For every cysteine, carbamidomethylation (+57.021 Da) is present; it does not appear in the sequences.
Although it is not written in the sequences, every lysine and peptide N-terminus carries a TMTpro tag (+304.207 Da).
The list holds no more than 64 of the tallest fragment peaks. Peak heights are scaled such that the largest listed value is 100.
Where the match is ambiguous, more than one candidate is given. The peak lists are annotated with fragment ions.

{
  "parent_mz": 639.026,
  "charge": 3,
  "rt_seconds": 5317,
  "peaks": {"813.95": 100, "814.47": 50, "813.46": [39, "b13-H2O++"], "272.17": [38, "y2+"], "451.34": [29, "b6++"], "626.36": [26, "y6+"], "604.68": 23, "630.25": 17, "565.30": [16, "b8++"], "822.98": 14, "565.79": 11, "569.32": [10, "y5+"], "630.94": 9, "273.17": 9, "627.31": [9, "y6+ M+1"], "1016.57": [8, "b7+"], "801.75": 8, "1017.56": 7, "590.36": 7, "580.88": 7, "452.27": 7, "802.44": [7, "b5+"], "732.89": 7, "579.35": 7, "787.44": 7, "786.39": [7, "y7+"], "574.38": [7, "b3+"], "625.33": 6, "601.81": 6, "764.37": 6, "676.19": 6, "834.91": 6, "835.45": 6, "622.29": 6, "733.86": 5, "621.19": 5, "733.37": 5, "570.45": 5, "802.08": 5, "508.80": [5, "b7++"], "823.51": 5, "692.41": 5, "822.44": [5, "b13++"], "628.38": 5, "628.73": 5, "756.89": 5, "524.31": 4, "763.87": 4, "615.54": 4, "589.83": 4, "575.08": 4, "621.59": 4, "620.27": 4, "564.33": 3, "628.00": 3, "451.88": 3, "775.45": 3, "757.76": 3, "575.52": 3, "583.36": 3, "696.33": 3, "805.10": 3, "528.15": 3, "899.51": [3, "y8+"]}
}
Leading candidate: VGILDVDLCGPSIPR (good, 90%)
Modified residues: only the fixed ones
Chemical formula: C78[13C]7H144N20[15N]2O25S
Matched intensity: 32%
Cleavages seen: 8 of 14
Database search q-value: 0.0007
From protein: Cytosolic Fe-S cluster assembly factor NUBP2 (NUBP2, Q9Y5Y2)
Position in protein: 46-60
Protein's organism: Homo sapiens
Precursor neutral mass: 1914.056 Da
Stretches of unproven order: V1-I3, L4-D5, P11-I13, P14-R15

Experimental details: The biological source of the sample is Homo sapiens. The sample: material: cultured cells; mixed conditions: mesothelioma patient-derived cell lines 7T, 8T, 13T and healthy primary control cells. The protease used was trypsin. Spectra were acquired by CID fragmentation; the instrument was Orbitrap Fusion Lumos. Low-resolution MS/MS; allow 0.5 m/z on fragment masses.